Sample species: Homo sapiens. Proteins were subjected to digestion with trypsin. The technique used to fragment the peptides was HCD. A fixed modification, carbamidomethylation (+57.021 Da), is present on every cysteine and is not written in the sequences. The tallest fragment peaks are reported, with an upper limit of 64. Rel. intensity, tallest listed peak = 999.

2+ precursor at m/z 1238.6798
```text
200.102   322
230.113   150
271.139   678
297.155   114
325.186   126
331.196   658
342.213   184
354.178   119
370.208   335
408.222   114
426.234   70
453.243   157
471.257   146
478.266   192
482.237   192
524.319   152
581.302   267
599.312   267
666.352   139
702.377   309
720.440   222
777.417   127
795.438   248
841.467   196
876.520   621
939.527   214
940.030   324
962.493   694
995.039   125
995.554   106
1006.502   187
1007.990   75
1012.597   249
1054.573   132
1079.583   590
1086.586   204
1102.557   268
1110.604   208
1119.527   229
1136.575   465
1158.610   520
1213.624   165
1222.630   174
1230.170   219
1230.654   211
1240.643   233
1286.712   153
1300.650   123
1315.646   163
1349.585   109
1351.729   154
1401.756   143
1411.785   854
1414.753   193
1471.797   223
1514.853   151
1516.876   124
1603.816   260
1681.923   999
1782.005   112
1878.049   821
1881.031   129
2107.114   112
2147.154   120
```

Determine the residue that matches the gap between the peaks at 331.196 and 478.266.
Difference 147.070, in line with phenylalanine (F) (residue mass 147.068).

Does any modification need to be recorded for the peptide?
None.

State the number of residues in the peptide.
Peptide length = 24 residues.

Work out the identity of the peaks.
b2: 200.102
TQ internal: 230.113
b3: 271.139
PAQ internal: 297.155
QPV internal: 325.186
y3: 331.196
a4: 342.213
b4: 370.208
VTQP internal: 426.234
b5-H2O: 453.243
b5: 471.257
y4: 478.266
PLANK internal: 524.319
b6-H2O: 581.302
b6: 599.312
y6: 666.352
b8-H2O: 777.417
b8: 795.438
y16++: 841.467
y18++: 939.527
y18++ iso1: 940.030
y9: 962.493
y19-NH3++: 995.039
y11: 1158.610
p-NH3++: 1230.170
y12: 1286.712
y14: 1471.797
b15: 1514.853
y16: 1681.923
y18: 1878.049
b19-NH3: 1881.031

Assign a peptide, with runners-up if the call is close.
AQAVTQPVPLANKPVPAQSTFPSK (0.99)

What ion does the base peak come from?
The ion at m/z 1681.923 is y16, corresponding to the last 16 residues (PLANKPVPAQSTFPSK), charge 1+.

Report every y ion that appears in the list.
y3, y4, y6, y9, y11, y12, y14, y16 and y18.